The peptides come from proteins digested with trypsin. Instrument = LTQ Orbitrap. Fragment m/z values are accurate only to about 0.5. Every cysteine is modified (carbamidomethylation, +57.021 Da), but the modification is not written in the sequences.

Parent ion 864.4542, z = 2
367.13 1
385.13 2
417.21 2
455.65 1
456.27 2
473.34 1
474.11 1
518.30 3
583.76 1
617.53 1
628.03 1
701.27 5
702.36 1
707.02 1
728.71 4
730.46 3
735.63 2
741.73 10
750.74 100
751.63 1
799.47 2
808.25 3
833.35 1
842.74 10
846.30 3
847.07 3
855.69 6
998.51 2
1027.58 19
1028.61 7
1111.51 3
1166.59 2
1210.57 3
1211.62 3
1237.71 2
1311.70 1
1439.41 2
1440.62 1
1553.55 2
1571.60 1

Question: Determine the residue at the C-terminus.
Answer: Arginine (R).

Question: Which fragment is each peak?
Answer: [(750.74, "y(16)²⁺"), (1027.58, "y(11)"), (741.73, "y(16)-H2O²⁺"), (1028.61, "y(11) 13C"), (855.69, "prec-H2O²⁺"), (701.27, "b(7)"), (1210.57, "b(12)"), (1211.62, "b(12) 13C"), (730.46, "y(8)"), (1111.51, "b(11)"), (518.30, "y(6)"), (808.25, "y(17)²⁺"), (1237.71, "y(13)-NH3"), (1166.59, "y(12)-NH3"), (998.51, "b(10)"), (417.21, "y(5)"), (385.13, "b(4)-H2O"), (1311.70, "b(13)"), (702.36, "b(7) 13C")]

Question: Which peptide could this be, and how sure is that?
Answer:
* [+42.0106]-ADSSAARPTVLVTGAGGR (99%)

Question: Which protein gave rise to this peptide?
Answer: Os03g0822200 protein (OSJNBb0081B07.22, B9F711), residues 2 to 19.

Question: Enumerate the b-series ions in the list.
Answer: b7, b10, b11, b12 and b13.